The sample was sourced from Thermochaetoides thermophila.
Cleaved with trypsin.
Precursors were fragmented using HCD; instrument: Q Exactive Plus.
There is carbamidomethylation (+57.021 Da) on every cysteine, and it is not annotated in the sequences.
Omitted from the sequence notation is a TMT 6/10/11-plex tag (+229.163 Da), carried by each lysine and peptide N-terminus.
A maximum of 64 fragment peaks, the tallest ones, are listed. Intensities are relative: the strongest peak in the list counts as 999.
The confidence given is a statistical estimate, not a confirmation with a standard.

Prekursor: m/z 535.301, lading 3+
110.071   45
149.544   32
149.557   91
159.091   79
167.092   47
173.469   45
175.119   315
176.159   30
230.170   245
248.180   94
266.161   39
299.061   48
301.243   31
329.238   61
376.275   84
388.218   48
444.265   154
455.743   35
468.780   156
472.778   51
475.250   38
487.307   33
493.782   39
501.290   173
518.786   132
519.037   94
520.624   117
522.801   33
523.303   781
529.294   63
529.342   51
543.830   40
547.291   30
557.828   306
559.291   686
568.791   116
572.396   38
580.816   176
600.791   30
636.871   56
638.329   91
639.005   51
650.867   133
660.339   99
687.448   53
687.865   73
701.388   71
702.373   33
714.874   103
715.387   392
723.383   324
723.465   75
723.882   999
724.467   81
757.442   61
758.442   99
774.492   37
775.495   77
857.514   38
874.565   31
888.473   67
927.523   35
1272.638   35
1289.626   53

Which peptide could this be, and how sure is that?
- VDDTPKWER (0.99)

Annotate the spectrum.
175.119: y1, 472.778: y5^2, 523.303: y6^2, 580.816: y7^2, 638.329: y8^2, 329.238: b1, 444.265: b2, 559.291: b3, 660.339: b4, 557.828: b6^2, 650.867: b7^2, 715.387: b8^2, 927.523: y5-NH3, 301.243: a1, 529.294: precursor-H2O^3, 159.091: imm W, 230.170: intact tag

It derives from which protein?
Major facilitator superfamily (MFS) profile domain-containing protein (CTHT_0057310, G0SCI1, Chaetomium thermophilum), residues 14 to 22.

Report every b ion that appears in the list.
b1, b2, b3, b4, b6, b7 and b8.

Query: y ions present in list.
y1, y5, y6, y7 and y8.

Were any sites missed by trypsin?
The number of missed sites is 1: after K6.